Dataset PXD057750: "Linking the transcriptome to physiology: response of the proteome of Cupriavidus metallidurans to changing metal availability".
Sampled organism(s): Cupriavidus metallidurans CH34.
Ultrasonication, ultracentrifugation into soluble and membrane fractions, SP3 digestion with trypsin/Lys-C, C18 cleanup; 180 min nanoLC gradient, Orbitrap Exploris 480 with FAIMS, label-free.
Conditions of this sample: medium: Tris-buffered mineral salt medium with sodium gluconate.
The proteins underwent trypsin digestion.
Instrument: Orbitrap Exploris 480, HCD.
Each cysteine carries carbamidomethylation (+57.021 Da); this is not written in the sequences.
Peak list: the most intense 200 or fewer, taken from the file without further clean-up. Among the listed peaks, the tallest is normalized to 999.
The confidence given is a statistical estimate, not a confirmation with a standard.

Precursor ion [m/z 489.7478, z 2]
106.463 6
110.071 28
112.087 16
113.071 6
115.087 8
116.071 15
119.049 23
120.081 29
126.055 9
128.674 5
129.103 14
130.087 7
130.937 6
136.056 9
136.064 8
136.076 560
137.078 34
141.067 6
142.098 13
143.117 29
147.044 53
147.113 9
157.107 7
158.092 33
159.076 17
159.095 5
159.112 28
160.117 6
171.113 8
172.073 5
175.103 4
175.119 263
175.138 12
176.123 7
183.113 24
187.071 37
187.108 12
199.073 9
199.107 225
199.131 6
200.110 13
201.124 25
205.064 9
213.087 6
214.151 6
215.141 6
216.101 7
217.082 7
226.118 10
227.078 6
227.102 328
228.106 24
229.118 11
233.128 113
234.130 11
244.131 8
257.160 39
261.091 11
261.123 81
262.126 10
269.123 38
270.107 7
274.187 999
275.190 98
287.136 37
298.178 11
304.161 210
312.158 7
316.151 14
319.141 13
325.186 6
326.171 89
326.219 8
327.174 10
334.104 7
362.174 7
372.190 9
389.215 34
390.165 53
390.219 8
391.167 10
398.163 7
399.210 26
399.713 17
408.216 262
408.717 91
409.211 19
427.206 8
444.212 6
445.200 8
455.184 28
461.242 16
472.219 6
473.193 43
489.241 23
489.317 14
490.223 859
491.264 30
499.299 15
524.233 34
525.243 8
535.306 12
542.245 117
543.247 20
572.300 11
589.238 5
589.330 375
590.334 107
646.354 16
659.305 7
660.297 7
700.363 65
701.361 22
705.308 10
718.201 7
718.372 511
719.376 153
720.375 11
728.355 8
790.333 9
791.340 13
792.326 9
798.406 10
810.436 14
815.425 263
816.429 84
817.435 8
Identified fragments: 175.119 is y1+; 274.187 is y2+; 389.215 is y3+; 589.330 is y5+; 718.372 is y6+; 815.425 is y7+; 408.216 is y7++; 261.123 is b2+; 390.165 is b3+; 705.308 is b6+; 157.107 is y1-H2O+; 158.092 is y1-NH3+; 257.160 is y2-NH3+; 372.190 is y3-NH3+; 572.300 is y5-NH3+; 700.363 is y6-H2O+; 798.406 is y7-NH3+; 399.210 is y7-H2O++; 233.128 is a2+; 362.174 is a3+; 183.113 is int VT-H2O; 199.073 is int TD-H2O; 199.107 is int PE-CO; 201.124 is int VT; 217.082 is int TD; 227.102 is int PE; 229.118 is int EV; 316.151 is int VTD; 326.171 is int PEV; 542.245 is int PEVTD; 112.087 is Imm-R-NH3; 136.076 is Imm-Y; 137.078 is Imm-Y isotope; 159.095 is y1-NH3+ isotope; 176.123 is y1+ isotope; 200.110 is int PE-CO isotope; 228.106 is int PE isotope; 234.130 is a2+ isotope; 262.126 is b2+ isotope; 275.190 is y2+ isotope; 327.174 is int PEV isotope; 390.219 is y3+ isotope; 391.167 is b3+ isotope; 399.713 is y7-H2O++ isotope; 408.717 is y7++ isotope; 543.247 is int PEVTD isotope; 590.334 is y5+ isotope; 701.361 is y6-H2O+ isotope; 719.376 is y6+ isotope; 720.375 is y6+ 2nd isotope; 816.429 is y7+ isotope; 817.435 is y7+ 2nd isotope
Shortlist:
1. YPEVTDVR (confidence 0.99)
Modifications: none | Calculated mass: 977.4818 Da | Mass error: -0.8 ppm | Bonds covered: 6 of 7 | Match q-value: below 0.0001 | Measured neutral mass: 977.481 Da | Residues whose order the peaks leave open: V4-T5